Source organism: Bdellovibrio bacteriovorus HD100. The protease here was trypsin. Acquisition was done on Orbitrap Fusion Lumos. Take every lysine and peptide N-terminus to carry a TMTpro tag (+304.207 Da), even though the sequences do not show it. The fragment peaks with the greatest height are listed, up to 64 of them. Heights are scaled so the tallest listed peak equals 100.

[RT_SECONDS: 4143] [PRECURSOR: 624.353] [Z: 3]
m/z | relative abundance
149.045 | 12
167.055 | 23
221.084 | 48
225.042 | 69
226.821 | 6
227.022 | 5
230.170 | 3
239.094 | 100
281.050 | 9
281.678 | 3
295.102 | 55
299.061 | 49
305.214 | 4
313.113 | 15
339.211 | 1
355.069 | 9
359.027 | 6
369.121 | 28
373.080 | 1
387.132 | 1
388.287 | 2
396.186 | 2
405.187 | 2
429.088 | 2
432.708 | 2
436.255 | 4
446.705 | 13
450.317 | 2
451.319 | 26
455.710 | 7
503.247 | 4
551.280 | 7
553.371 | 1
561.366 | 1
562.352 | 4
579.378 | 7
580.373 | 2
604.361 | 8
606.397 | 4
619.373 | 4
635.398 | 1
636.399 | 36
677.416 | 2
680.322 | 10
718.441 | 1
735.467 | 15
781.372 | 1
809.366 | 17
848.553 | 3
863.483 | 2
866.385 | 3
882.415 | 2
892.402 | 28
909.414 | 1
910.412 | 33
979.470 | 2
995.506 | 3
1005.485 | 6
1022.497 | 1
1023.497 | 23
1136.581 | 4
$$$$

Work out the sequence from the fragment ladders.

With m/z 624.353 and charge 3+, the precursor has a neutral mass of 1870.037 Da.

y ions, from the C-terminus, starting at water plus a proton (19.018):
y1 451.319: +432.301 = K(+304.21)
y2 579.378: +128.059 = Q
y3 636.399: +57.021 = G
y4 735.467: +99.068 = V
y5 848.553: +113.086 = L/I
How far from the last y ion to MH+? 1022.49 = a gap, left open

The b ions, taken from the N-terminus, build up from a proton (1.007):
b1 436.255: +435.248 = M with the terminal +304.21
b2 551.280: +115.025 = D
b3 680.322: +129.042 = E
b4 809.366: +129.044 = E
b5 910.412: +101.046 = T
b6 1023.497: +113.085 = L/I
b7 1136.581: +113.084 = L/I

Peptide matched to the spectrum: MDEETLIVGQK, computed mass 1870.037 Da. The ladders do not distinguish L from I.

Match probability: 99%
Annotated peaks: 281.678 [y2-NH3^2+], 305.214 [cleaved tag], 436.255 [b1], 451.319 [y1], 551.280 [b2], 561.366 [y2-H2O], 562.352 [y2-NH3], 579.378 [y2], 619.373 [y3-NH3], 636.399 [y3], 680.322 [b3], 718.441 [y4-NH3], 735.467 [y4], 781.372 [a4], 809.366 [b4], 848.553 [y5], 882.415 [a5], 892.402 [b5-H2O], 910.412 [b5], 995.506 [a6], 1005.485 [b6-H2O], 1023.497 [b6], 1136.581 [b7]